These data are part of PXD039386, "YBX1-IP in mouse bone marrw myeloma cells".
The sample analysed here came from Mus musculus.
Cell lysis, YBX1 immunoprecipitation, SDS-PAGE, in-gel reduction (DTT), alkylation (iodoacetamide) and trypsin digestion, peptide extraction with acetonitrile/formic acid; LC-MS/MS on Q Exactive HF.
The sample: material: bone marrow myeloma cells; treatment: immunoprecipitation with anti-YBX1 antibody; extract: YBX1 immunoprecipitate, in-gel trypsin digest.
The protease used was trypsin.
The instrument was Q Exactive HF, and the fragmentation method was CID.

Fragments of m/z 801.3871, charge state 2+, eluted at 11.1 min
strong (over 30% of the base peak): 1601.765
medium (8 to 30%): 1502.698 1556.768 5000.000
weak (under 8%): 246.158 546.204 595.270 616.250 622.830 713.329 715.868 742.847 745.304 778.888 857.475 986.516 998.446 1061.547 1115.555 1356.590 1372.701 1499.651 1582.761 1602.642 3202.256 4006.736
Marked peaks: precursor at 1601.765; y12 at 1372.701; y8 at 857.475; b6 at 745.304; y10 at 1115.555; b5 at 616.250; b9 at 998.446; b12 at 1356.590; y9 at 986.516
Putative peptide: [Carbamidomethyl]-GDEKEEGPVTEQVK
Posterior probability: 25%
Competing matches: GD[Carbamidomethyl]EKEEGPVTEQVK - 10%
These differ only in where the modification sits.